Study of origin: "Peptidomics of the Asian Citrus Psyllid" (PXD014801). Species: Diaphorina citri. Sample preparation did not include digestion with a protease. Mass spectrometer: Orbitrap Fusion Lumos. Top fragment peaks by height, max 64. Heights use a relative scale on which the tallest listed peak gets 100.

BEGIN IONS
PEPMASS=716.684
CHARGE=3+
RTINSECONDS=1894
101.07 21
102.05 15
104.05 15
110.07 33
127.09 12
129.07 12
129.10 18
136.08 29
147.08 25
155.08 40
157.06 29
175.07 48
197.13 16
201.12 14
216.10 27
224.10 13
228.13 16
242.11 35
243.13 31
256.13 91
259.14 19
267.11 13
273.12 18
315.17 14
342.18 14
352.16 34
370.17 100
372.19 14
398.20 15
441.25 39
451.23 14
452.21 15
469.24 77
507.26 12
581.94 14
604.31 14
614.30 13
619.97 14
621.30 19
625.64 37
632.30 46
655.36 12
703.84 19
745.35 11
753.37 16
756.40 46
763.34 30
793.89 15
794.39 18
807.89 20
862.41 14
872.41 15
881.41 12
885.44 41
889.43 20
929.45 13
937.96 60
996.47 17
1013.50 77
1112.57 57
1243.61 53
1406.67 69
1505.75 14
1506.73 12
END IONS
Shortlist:
1. SSVPGSQVYMVQETRTHEI, probability 0.99
Mods: none
Monoisotopic mass: 2147.0317 Da
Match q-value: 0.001
Precursor neutral mass: 2147.030 Da
Residues the ladder does not order: G5-Q7, R15-T16, H17-I19
Peaks accounted for: 101.07 Q immonium, 102.05 E immonium, 104.05 M immonium, 110.07 H immonium, 127.09 internal PG-CO, 136.08 Y immonium, 147.08 a2+, 155.08 internal PG, 157.06 b2-H2O+, 175.07 b2+, 197.13 internal VP, 216.10 internal SQ, 224.10 internal PGS-H2O, 228.13 internal QV, 242.11 internal PGS, 243.13 y2-H2O+, 256.13 b3-H2O+, 273.12 internal GSQ, 315.17 internal SQV, 370.17 internal PGSQ, 372.19 internal GSQV, 398.20 y3+, 469.24 internal PGSQV, 507.26 y8++, 625.64 y16+++, 632.30 internal PGSQVY, 655.36 y5+, 703.84 y11++, 753.37 y12++, 756.40 y6+, 885.44 y7+, 889.43 y15++, 929.45 y16-NH3++, 937.96 y16++, 996.47 y8-NH3+, 1013.50 y8+, 1112.57 y9+, 1243.61 y10+, 1406.67 y11+, 1505.75 y12+